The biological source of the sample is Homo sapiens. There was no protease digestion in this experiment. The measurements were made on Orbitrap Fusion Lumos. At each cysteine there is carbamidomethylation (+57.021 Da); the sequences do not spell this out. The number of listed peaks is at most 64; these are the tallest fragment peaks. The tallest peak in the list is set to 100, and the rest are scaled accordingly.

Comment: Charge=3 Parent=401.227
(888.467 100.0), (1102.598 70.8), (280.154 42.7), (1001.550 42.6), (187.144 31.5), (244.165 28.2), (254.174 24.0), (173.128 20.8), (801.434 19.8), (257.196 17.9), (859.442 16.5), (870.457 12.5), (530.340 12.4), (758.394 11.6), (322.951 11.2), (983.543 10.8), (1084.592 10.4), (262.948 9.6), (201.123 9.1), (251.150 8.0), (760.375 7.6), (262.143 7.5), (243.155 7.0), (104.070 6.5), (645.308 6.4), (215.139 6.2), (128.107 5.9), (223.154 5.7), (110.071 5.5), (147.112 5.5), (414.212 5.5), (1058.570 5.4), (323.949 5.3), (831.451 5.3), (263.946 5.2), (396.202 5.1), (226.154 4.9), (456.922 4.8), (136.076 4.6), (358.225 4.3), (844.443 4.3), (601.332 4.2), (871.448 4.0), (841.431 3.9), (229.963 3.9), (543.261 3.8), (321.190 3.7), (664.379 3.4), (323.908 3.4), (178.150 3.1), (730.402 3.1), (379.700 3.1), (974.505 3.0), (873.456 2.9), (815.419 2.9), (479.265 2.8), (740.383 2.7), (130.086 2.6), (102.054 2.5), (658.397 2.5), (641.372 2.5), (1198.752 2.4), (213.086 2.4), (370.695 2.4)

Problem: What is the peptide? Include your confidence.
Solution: VTISHRYTPK
Match probability: 0.99
Competing matches: nothing close

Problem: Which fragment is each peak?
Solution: 147.11 y1, 244.17 y2, 664.38 y5, 801.43 y6, 888.47 y7, 1001.55 y8, 1102.60 y9, 201.12 b2, 130.09 y1-NH3, 226.15 y2-H2O, 870.46 y7-H2O, 871.45 y7-NH3, 983.54 y8-H2O, 1084.59 y9-H2O, 173.13 a2, 187.14 int(TI-CO), 215.14 int(TI), 110.07 Imm-H, 136.08 Imm-Y

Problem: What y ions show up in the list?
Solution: y1, y2, y5, y6, y7, y8 and y9.